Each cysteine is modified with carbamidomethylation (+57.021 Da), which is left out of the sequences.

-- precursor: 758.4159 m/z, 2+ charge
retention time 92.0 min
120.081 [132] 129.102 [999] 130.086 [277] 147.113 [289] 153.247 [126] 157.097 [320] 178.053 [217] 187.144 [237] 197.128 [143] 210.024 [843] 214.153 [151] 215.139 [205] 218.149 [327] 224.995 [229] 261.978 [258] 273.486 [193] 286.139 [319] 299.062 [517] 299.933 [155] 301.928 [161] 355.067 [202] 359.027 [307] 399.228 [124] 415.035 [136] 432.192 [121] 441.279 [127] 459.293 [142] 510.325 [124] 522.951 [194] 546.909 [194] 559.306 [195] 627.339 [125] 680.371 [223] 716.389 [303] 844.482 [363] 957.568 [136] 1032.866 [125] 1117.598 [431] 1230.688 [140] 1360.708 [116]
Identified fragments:
147.11 → y1 +K
218.15 → y2 +A
459.29 → y4 +QL
716.39 → y7 +AAD
844.48 → y8 +K
957.57 → y9 +L
1117.60 → y10 +C
559.31 → y10^2+
1230.69 → y11 +L
680.37 → y12^2+ +E
157.10 → b2 +GV
286.14 → b3 +E
399.23 → b4 +L
130.09 → y1-NH3
441.28 → y4-H2O
627.34 → y6-H2O
129.10 → a2
Candidates:
1) GVELCLKAADQLAK (near certain, 99%)
Mods: only the fixed ones; Theoretical neutral mass: 1514.8127 Da; Precursor mass error: +3.0 ppm; Backbone bonds with an ion: 9 of 13; Neutral mass: 1514.817 Da; Order not fixed by the main ion series: G1-V2, A8-D10, Q11-L12

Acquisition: Organisms in this study: Leishmania tarentolae and Trypanosoma cruzi cruzi. Digest: trypsin. Source instrument: Q Exactive.